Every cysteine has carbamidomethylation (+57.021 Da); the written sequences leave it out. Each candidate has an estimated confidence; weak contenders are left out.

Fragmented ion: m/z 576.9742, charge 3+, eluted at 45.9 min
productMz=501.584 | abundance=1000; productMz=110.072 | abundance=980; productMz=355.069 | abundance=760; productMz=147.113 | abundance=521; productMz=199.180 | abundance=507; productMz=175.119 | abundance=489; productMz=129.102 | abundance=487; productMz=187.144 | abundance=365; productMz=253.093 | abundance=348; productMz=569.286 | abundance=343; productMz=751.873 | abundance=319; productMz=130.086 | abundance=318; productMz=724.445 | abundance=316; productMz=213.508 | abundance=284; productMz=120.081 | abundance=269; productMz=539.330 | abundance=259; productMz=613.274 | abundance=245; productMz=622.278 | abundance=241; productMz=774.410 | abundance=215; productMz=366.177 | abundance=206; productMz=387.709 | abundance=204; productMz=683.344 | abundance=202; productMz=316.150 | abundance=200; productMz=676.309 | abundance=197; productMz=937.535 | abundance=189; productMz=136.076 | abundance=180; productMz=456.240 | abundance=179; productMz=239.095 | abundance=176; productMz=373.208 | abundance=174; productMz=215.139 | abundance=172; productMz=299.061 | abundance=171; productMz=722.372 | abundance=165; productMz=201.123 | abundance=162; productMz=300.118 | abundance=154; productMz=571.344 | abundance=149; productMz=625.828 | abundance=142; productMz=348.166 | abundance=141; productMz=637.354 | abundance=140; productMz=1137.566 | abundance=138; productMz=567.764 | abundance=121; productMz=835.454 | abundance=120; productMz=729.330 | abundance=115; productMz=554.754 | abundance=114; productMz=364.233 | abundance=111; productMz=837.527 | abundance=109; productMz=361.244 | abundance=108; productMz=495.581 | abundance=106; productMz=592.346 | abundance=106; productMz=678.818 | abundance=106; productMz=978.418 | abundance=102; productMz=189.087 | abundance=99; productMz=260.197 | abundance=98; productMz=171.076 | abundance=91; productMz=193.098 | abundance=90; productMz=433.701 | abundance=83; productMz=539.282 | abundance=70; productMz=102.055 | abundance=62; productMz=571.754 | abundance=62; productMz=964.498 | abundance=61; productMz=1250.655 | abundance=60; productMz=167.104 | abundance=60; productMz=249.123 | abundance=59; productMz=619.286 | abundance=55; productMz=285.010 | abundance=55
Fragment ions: 147.113 [y1] | 260.197 [y2] | 361.244 [y3] | 637.354 [y5] | 774.410 [y6] | 387.709 [y6(2+)] | 456.240 [y7(2+)] | 1137.566 [y9] | 569.286 [y9(2+)] | 1250.655 [y10] | 625.828 [y10(2+)] | 683.344 [y11(2+)] | 751.873 [y12(2+)] | 501.584 [y12(3+)] | 539.282 [y13(3+)] | 364.233 [b3] | 592.346 [b5] | 129.102 [y1-H2O] | 130.086 [y1-NH3] | 199.180 [a2] | 366.177 [int IHD] | 102.055 [imm. E] | 110.072 [imm. H] | 120.081 [imm. F]
Ranking:
#1 LIHDLPEHHFETLK, secure, 99%
Modifications: none
Chemical formula: C80H121N21O22
Monoisotopic mass: 1727.8995 Da
Mass error: +0.7 ppm
Matched intensity: 49%
Bonds covered: 11 of 13
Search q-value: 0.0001
Species: Mus musculus

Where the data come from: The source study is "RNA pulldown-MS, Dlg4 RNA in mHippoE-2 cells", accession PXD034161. Sampled organism(s): Mus musculus. Proteins were cut into peptides with trypsin. Instrument of acquisition: Q Exactive HF.